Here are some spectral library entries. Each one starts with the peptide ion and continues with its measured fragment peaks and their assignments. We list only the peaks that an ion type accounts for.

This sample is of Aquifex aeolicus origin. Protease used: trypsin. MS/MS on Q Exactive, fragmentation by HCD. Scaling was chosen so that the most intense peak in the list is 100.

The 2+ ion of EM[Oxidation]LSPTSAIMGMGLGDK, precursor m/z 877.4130
1477.7390, 17 [y15]
1364.6545, 27 [y14]
1277.6240, 100 [y13]
1180.5629, 10 [y12]
1079.5228, 16 [y11]
992.4991, 15 [y10]
921.4466, 19 [y9]
808.3691, 32 [y8]
677.3307, 37 [y7]
639.3096, 10 [y13^2+]
489.2678, 23 [y5]
477.2046, 8 [b4]
459.1896, 30 [b4-H2O]
390.1674, 21 [b3]
372.1584, 22 [b3-H2O]
357.1768, 9 [internal PTSA]
326.1712, 8 [b3-CH4SO]
319.1617, 9 [y3]
277.0855, 41 [b2]
259.0743, 55 [b2-H2O]
213.0865, 13 [b2-CH4SO]
201.1234, 17 [internal LS]
199.1074, 8 [internal PT]
185.0924, 15 [internal SP]
173.1280, 10 [internal LS-CO]
171.1121, 9 [internal GL]
167.0809, 9 [internal SP-H2O]
157.0970, 8 [internal SP-CO]
Confidence: almost certain, 99%

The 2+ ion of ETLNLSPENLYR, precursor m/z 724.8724
1105.5732, 35 [y9]
991.5237, 49 [y8]
878.4343, 100 [y7]
791.4022, 90 [y6]
553.2906, 17 [y9^2+]
458.2256, 13 [b4]
440.2171, 13 [b4-H2O]
338.1813, 13 [y2]
326.1708, 17 [b3-H2O]
231.0976, 15 [b2]
213.0869, 24 [b2-H2O]
175.1187, 33 [y1]
Confidence: almost certain, 99%

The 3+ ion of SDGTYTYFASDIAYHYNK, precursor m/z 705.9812
1491.6843, 28 [y12]
1328.6235, 72 [y11]
1181.5465, 100 [y10]
1110.5128, 90 [y9]
1023.4991, 41 [y8]
908.4479, 59 [y7]
796.8659, 27 [y13^2+]
795.3740, 91 [y6]
724.3369, 67 [y5]
664.8204, 39 [y11^2+]
561.2796, 94 [y4]
424.2161, 26 [y3]
361.1333, 37 [b4]
343.1239, 51 [b4-H2O]
261.1564, 30 [y2]
203.0660, 96 [b2]
175.0710, 68 [a2]
Confidence: almost certain, 99%

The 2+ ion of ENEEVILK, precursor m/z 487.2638
844.4762, 12 [y7]
730.4340, 49 [y6]
712.4250, 17 [y6-H2O]
601.3915, 41 [y5]
583.3760, 10 [y5-H2O]
583.2366, 12 [b5-H2O]
484.1677, 31 [b4-H2O]
472.3496, 49 [y4]
472.2044, 5 [internal NEEV]
471.2459, 7 [internal EEVI]
373.2810, 62 [y3]
373.1351, 6 [b3]
358.1619, 12 [internal EEV]
355.1247, 23 [b3-H2O]
342.2020, 6 [internal EVI]
340.1502, 7 [internal EEV-H2O]
260.1969, 100 [y2]
259.0922, 12 [internal EE]
244.0925, 16 [b2]
242.1867, 11 [y2-H2O]
241.0820, 7 [internal EE-H2O]
227.0661, 8 [b2-NH3]
226.0822, 37 [b2-H2O]
213.1595, 9 [internal VI]
185.1650, 5 [internal VI-CO]
Confidence: almost certain, 99%